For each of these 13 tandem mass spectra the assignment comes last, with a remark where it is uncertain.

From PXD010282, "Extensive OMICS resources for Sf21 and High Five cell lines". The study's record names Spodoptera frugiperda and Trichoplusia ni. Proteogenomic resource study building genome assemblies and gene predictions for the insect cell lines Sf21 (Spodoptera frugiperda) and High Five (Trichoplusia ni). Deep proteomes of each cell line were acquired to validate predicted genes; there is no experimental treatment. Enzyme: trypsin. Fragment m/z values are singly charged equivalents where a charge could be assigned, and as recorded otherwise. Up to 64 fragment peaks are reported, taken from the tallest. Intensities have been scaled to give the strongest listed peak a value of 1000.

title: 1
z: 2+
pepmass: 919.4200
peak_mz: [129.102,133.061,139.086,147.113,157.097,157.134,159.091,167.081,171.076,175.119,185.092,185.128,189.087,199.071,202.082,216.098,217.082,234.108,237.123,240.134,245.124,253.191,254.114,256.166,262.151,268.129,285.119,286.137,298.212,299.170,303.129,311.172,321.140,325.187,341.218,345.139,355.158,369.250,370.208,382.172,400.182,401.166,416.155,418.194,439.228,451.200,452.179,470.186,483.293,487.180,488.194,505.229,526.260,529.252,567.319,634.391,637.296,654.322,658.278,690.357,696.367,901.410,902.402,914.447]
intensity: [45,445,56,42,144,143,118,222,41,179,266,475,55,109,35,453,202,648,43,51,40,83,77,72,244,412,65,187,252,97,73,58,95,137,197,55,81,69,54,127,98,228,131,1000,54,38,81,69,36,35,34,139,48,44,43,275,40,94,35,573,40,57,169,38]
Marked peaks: 133.061 y1 | 157.097 int SP-CO | 157.134 a2 | 167.081 int SP-H2O | 171.076 int ST-H2O | 185.092 int SP | 185.128 b2 | 189.087 int ST | 202.082 int NS | 216.098 y2-H2O | 217.082 y2-NH3 | 234.108 y2 | 256.166 int ALA | 268.129 int PST-H2O | 286.137 int PST | 298.212 b3 | 299.170 int LAN | 303.129 y3-H2O | 321.140 y3 | 345.139 int NTE | 369.250 b4 | 370.208 int ALAN | 400.182 y4-H2O | 401.166 y4-NH3 | 418.194 y4 | 483.293 b5 | 488.194 y5-NH3 | 505.229 y5 | 567.319 b6-NH3
Interpretation: IALANTENSGSGTDSPSTN selected as M+2 (99%)

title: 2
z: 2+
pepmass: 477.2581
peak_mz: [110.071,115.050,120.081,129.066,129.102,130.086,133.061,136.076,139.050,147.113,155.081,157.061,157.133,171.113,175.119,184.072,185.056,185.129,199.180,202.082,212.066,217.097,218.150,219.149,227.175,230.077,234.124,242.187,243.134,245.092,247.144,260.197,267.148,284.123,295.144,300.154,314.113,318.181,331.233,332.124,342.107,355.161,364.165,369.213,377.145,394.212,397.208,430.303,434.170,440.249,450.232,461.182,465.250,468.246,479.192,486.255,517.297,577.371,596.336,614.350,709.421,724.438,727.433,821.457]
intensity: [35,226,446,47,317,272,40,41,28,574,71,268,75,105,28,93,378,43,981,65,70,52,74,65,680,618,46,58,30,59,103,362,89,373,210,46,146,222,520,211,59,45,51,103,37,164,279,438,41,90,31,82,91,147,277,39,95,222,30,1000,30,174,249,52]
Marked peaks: 120.081 Imm-F | 129.102 y1-H2O | 130.086 y1-NH3 | 147.113 y1 | 202.082 a2 | 212.066 b2-H2O | 230.077 b2 | 242.187 y2-H2O | 260.197 y2 | 318.181 int FVA | 331.233 y3 | 377.145 b3 | 394.212 int FFV | 430.303 y4 | 465.250 int FFVA | 577.371 y5 | 724.438 y6
Interpretation: NN[+0.9840]FFVALK (65%); alternatively N[+0.9840]NFFVALK (35%)

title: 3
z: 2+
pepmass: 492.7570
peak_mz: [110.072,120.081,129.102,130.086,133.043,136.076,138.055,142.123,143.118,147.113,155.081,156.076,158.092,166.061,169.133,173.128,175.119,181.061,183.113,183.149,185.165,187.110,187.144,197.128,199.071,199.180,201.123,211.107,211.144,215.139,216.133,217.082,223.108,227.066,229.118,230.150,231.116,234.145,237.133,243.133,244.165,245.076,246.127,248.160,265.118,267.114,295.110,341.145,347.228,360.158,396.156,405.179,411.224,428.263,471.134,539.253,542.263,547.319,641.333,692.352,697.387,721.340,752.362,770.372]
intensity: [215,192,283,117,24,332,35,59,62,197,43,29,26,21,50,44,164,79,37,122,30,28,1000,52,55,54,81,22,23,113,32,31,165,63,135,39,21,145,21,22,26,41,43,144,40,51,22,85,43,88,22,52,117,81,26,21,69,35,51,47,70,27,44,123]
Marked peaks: 129.102 y1-H2O | 130.086 y1-NH3 | 136.076 Imm-Y | 147.113 y1 | 187.144 a2 | 197.128 b2-H2O | 201.123 int EV-CO | 211.107 int EV-H2O | 215.139 b2 | 229.118 int EV | 230.150 y2-H2O | 231.116 int VM | 243.133 int IE | 248.160 y2 | 265.118 int YT | 267.114 int MY-CO | 295.110 int MY | 360.158 int EVM | 396.156 int MYT | 411.224 y3 | 542.263 y4 | 641.333 y5 | 752.362 y6-H2O | 770.372 y6
Interpretation: TIEVMYTK (99%)
Specificity: one end was not made by the enzyme

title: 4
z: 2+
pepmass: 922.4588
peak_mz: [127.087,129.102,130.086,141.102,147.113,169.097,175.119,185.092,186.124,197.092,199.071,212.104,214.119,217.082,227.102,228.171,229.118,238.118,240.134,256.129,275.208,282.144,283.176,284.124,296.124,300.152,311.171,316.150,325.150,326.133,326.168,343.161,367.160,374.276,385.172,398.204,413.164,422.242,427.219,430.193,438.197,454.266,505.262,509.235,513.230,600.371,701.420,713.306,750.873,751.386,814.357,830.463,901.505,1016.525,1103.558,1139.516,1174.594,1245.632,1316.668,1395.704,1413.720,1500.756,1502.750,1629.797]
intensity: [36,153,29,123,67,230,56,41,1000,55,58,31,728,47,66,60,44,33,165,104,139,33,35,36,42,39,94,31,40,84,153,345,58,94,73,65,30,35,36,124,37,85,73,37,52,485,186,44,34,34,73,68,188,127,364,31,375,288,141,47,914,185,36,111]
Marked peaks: 129.102 y1-H2O | 130.086 y1-NH3 | 141.102 int PA-CO | 147.113 y1 | 169.097 int PA | 185.092 int SP | 186.124 a2 | 197.092 b2-NH3 | 199.071 int ES-H2O | 214.119 b2 | 217.082 int ES | 227.102 int PE | 228.171 int VK | 229.118 int VE | 238.118 int SPA-H2O | 240.134 int PAA | 256.129 int SPA | 275.208 y2 | 311.171 int PAAA | 316.150 int VES | 325.150 b3-H2O | 326.133 b3-NH3 | 326.168 int PEV | 343.161 b3 | 374.276 y3 | 385.172 int ESPA | 398.204 int PAAAS | 413.164 b4-NH3 | 427.219 int TPEV | 430.193 b4 | 454.266 int PEVK | 509.235 b5-H2O | 513.230 int PAAASD | 600.371 y5 | 701.420 y6 | 830.463 y7 | 901.505 y8 | 1016.525 y9 | 1103.558 y10 | 1174.594 y11 | 1245.632 y12 | 1316.668 y13 | 1395.704 y14-H2O | 1413.720 y14 | 1500.756 y15 | 1629.797 y16
Interpretation: NVESPAAASDAETPEVKK selected as M+1 (99%)

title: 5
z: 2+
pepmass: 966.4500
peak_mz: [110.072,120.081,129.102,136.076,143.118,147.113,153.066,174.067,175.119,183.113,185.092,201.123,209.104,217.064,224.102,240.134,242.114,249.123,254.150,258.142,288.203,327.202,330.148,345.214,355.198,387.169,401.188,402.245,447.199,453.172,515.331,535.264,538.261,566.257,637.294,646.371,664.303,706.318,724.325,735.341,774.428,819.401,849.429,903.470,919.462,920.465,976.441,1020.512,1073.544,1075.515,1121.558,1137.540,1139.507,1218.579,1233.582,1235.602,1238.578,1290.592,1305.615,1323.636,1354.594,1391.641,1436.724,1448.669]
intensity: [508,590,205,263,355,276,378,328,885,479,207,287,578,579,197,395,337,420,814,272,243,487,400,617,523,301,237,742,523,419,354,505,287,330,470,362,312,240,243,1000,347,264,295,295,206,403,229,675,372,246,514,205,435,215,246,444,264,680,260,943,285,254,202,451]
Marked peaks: 120.081 Imm-F | 175.119 y1 | 183.113 b2-H2O | 201.123 b2 | 254.150 b3-H2O | 288.203 y2 | 402.245 y3 | 515.331 y4 | 646.371 y5 | 774.428 y6 | 903.470 y7 | 1073.544 y9-CH4SO | 1137.540 y9 | 1290.592 y11-CH4SO | 1354.594 y11 | 1391.641 y12-CH4SO | 1448.669 y13-CH4SO
Interpretation: LSAFGTGC[+57.0215]SM[+15.9949]EQMINIR selected as M+1 (99%)

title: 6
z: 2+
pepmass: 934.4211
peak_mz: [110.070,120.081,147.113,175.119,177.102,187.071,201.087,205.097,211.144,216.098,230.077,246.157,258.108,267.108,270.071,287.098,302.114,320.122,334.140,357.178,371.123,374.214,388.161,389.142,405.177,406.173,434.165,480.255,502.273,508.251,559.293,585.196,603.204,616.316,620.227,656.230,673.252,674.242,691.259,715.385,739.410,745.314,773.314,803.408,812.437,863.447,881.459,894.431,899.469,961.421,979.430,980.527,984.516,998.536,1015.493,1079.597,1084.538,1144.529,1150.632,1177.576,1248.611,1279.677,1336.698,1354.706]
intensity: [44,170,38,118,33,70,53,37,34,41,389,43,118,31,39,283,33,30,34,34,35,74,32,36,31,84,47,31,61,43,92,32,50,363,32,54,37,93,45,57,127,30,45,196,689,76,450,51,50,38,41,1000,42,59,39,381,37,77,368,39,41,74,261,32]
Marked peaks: 120.081 Imm-F | 175.119 y1 | 177.102 int GF-CO | 187.071 int GE | 201.087 int EA | 205.097 int GF | 230.077 b2 | 246.157 y2 | 258.108 int GEA | 270.071 b3-NH3 | 287.098 b3 | 320.122 int DGF | 334.140 int FGE | 357.178 int GEAV | 374.214 y4 | 405.177 int FGEA | 406.173 a4 | 434.165 b4 | 502.273 y6 | 559.293 y7 | 603.204 b6-NH3 | 616.316 y8 | 620.227 b6 | 673.252 b7-H2O | 674.242 b7-NH3 | 715.385 y9 | 773.314 b8-NH3 | 812.437 y10 | 881.459 y11-H3PO4 | 961.421 y11-H2O | 979.430 y11 | 980.527 y12-H3PO4 | 1079.597 y13-H3PO4 | 1150.632 y14-H3PO4 | 1177.576 y13 | 1248.611 y14 | 1279.677 y15-H3PO4 | 1336.698 y16-H3PO4
Interpretation: NDGFGEAVVS[+79.9663]PVGGGAGAAR (99%)

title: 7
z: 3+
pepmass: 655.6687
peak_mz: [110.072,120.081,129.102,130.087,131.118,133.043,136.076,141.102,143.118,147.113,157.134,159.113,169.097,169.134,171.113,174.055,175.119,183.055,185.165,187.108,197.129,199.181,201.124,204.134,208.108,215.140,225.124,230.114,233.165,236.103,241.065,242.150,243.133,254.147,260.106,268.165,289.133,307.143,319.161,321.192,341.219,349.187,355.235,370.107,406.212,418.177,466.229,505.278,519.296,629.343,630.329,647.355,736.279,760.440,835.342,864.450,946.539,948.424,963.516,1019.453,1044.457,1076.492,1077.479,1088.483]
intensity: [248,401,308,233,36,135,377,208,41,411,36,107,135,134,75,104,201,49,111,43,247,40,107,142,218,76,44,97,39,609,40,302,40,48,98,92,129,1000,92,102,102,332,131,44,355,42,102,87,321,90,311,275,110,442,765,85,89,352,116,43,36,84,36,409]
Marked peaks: 129.102 y1-H2O | 130.087 y1-NH3 | 133.043 Imm-C(cam) | 141.102 int PA-CO | 147.113 y1 | 159.113 int SV-CO | 169.097 int PA | 169.134 a2 | 187.108 int SV | 197.129 b2 | 215.140 int EI-CO | 225.124 int EI-H2O | 242.150 int LQ | 243.133 int EI | 260.106 int VC[+57.0215] | 268.165 b3 | 289.133 y2-H2O | 307.143 y2 | 341.219 int VLQ | 355.235 int LQL | 406.212 y3 | 519.296 y4 | 630.329 y5-NH3 | 647.355 y5 | 760.440 y6 | 835.342 b8 | 946.539 y8 | 948.424 b9 | 1019.453 b10 | 1088.483 b11-H2O
Interpretation: VPAPTESEIASVLQLVC[+57.0215]K, carrying an aluminium ion in place of three protons (+23.958 Da) at an undetermined site (90%)

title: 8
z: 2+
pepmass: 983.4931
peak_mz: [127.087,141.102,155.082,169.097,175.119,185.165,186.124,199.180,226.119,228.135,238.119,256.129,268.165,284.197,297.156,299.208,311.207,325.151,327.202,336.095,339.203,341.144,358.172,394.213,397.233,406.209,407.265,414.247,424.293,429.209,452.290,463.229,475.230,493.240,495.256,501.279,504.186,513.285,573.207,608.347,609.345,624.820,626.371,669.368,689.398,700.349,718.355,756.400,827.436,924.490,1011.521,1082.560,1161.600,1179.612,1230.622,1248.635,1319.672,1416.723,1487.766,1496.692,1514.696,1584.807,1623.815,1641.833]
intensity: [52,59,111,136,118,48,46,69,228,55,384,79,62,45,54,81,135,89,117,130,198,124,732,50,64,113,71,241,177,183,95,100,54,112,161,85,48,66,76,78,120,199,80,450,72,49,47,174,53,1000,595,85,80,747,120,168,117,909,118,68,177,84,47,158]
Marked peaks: 127.087 int GP-CO | 141.102 int PA-CO | 155.082 int GP | 169.097 int PA | 175.119 y1 | 199.180 a2 | 226.119 int GPA | 238.119 int PAS-H2O | 256.129 int PAS | 268.165 int LGP | 284.197 b3 | 336.095 int PAS[+79.9663] | 339.203 int LGPA | 414.247 y4 | 424.293 a5 | 452.290 b5 | 495.256 int PASPAA | 501.279 y5 | 504.186 int PAPAS[+79.9663] | 624.820 y14-H3PO4(2+) | 669.368 y7 | 689.398 b8-H3PO4 | 756.400 y8 | 827.436 y9 | 924.490 y10 | 1011.521 y11 | 1082.560 y12 | 1161.600 y13-H2O | 1179.612 y13 | 1248.635 y14-H3PO4 | 1319.672 y15-H3PO4 | 1416.723 y16-H3PO4 | 1487.766 y17-H3PO4 | 1496.692 y16-H2O | 1514.696 y16 | 1584.807 y18-H3PO4 | 1641.833 y19-H3PO4
Interpretation: LLGPAPAS[+79.9663]PASPASPASPAAR (99%)

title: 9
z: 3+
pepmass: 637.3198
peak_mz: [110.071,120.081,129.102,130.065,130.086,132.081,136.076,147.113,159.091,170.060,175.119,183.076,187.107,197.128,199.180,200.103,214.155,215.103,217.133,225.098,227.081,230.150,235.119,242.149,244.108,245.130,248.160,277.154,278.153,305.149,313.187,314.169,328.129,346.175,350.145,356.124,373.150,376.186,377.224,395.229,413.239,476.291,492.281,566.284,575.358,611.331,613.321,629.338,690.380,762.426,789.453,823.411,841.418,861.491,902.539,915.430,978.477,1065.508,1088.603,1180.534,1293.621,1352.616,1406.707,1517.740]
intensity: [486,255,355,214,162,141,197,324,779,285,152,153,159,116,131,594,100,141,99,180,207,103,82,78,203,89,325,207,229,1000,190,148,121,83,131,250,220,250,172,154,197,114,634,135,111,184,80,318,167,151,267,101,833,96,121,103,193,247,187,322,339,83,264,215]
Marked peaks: 110.071 Imm-H | 120.081 Imm-F | 129.102 y1-H2O | 130.086 y1-NH3 | 136.076 Imm-Y | 147.113 y1 | 200.103 int AQ | 214.155 int QL-CO | 217.133 int PF-CO | 225.098 int SH | 230.150 y2-H2O | 235.119 int HP | 242.149 int QL | 245.130 int PF | 248.160 y2 | 277.154 a2 | 305.149 b2 | 313.187 int IAQ | 346.175 int PFT | 350.145 int HPD | 376.186 b3 | 395.229 y3 | 492.281 y4 | 611.331 y5-H2O | 629.338 y5 | 823.411 y7-H2O | 841.418 y7 | 978.477 y8 | 1065.508 y9 | 1180.534 y10 | 1293.621 y11 | 1406.707 y12 | 1517.740 y13-NH3
Interpretation: [+27.9949]-YIAQLLDSHPDHPFTK (90%)

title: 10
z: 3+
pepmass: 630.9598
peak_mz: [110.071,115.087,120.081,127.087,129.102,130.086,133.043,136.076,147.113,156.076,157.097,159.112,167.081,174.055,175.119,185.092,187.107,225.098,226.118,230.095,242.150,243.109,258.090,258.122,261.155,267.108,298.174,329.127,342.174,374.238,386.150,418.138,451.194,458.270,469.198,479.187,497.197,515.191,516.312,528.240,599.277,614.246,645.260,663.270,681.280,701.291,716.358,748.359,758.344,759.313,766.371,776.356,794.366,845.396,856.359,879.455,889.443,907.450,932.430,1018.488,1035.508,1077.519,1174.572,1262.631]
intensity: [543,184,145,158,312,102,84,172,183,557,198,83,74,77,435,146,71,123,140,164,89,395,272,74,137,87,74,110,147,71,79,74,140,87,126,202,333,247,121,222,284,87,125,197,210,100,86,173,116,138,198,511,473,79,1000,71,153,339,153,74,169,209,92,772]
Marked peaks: 110.071 Imm-H | 133.043 Imm-C(cam) | 156.076 y1 | 157.097 int PS-CO | 159.112 int VS-CO | 167.081 int PS-H2O | 185.092 int PS | 187.107 int VS | 225.098 y2-H2O | 226.118 int QP | 230.095 int PC[+57.0215]-CO | 242.150 int IQ | 243.109 y2 | 258.090 int PC[+57.0215] | 267.108 int EH | 298.174 int PSI | 329.127 int PC[+57.0215]A | 342.174 y3 | 386.150 int QPC[+57.0215] | 418.138 int C[+57.0215]AGE | 451.194 int EHPS | 479.187 b4-H2O | 497.197 b4 | 515.191 int PC[+57.0215]AGE | 528.240 y5 | 599.277 y6 | 663.270 b6-H2O | 681.280 b6 | 759.313 y7 | 766.371 y14(2+) | 776.356 b7-H2O | 794.366 b7 | 856.359 y8 | 879.455 a8 | 889.443 b8-H2O | 907.450 b8 | 1018.488 b9-NH3 | 1035.508 b9
Interpretation: ETEHPSIIQPC[+57.0215]AGEVSH (99%)
Specificity: one end was not made by the enzyme

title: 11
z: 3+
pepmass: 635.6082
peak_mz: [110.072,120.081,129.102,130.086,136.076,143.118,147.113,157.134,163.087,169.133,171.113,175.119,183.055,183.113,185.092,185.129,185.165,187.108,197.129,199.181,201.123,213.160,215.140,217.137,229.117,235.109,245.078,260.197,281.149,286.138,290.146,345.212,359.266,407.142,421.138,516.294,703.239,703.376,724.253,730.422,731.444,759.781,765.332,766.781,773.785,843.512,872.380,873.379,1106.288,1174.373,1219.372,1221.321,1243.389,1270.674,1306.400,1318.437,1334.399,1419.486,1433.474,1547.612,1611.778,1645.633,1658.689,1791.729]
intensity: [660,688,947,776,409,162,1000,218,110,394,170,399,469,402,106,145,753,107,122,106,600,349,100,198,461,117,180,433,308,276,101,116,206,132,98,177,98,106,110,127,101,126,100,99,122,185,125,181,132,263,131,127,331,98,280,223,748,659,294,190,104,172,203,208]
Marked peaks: 129.102 y1-H2O | 130.086 y1-NH3 | 147.113 y1 | 201.123 a2 | 229.117 b2 | 260.197 y2 | 359.266 y3 | 731.444 y6 | 765.332 y13-H2O(2+) | 1174.373 b10 | 1306.400 a11 | 1334.399 b11 | 1645.633 b14 | 1658.689 y14-H2O | 1791.729 y15
Interpretation: LDEMANEMSDC[+57.0215]IVVLK + a calcium ion in place of two protons (+37.947 Da) (site open) (40%)

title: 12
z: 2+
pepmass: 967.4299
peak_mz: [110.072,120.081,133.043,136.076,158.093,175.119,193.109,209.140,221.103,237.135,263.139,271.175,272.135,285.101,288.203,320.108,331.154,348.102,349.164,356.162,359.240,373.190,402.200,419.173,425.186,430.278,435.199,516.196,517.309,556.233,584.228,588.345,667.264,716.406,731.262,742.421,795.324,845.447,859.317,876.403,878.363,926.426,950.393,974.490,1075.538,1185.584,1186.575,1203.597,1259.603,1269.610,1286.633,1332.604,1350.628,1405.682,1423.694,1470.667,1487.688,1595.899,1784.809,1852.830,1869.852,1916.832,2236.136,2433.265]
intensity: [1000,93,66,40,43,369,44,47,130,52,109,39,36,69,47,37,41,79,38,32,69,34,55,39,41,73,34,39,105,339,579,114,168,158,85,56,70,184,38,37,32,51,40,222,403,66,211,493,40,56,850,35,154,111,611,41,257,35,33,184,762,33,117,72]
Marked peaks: 110.072 Imm-H | 120.081 Imm-F | 158.093 y1-NH3 | 175.119 y1 | 209.140 int VH-CO | 237.135 int VH | 271.175 y2-NH3 | 285.101 int HM[+15.9949] | 288.203 y2 | 320.108 a3 | 348.102 b3 | 359.240 y3 | 430.278 y4 | 517.309 y5 | 556.233 a5 | 584.228 b5 | 588.345 y6 | 667.264 b6-CH4SO | 716.406 y7 | 731.262 b6 | 795.324 b7-CH4SO | 845.447 y8 | 859.317 b7 | 974.490 y9 | 1075.538 y10 | 1185.584 y11-H2O | 1186.575 y11-NH3 | 1203.597 y11 | 1286.633 y12-CH4SO | 1350.628 y12 | 1423.694 y13-CH4SO | 1470.667 y13-NH3 | 1487.688 y13
Interpretation: C[+39.9949]GFVHM[+15.9949]QTEEQASAAIR (70%)

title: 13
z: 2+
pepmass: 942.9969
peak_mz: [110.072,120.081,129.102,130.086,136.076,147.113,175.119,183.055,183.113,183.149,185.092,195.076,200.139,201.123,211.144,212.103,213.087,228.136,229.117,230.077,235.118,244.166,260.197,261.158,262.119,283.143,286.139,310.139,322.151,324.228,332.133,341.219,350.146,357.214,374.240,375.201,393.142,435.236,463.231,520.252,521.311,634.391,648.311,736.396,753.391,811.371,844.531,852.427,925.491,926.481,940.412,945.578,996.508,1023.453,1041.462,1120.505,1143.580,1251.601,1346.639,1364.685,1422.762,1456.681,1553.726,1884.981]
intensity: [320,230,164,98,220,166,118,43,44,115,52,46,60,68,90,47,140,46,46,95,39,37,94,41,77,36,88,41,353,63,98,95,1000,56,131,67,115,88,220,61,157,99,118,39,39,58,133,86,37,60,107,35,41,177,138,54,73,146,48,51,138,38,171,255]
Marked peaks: 110.072 Imm-H | 120.081 Imm-F | 129.102 y1-H2O | 130.086 y1-NH3 | 136.076 Imm-Y | 147.113 y1 | 183.149 int PI-CO | 185.092 a2 | 195.076 b2-H2O | 200.139 int NL-CO | 211.144 int PI | 213.087 b2 | 228.136 int NL | 235.118 int PH | 260.197 y2 | 261.158 int LF | 262.119 int FN | 322.151 a3 | 324.228 int PIL | 332.133 b3-H2O | 350.146 b3 | 357.214 y3-NH3 | 374.240 y3 | 375.201 int LFN | 435.236 a4 | 463.231 b4 | 520.252 b5 | 521.311 y4 | 634.391 y5 | 648.311 b6 | 811.371 b7 | 844.531 y7 | 940.412 b8 | 945.578 y8 | 1023.453 b9-H2O | 1041.462 b9 | 1120.505 b10-H2O | 1251.601 b11 | 1364.685 b12 | 1422.762 y12 | 1884.981 p
Interpretation: [+27.9949]-SPHIGQYETPILFNLK (80%)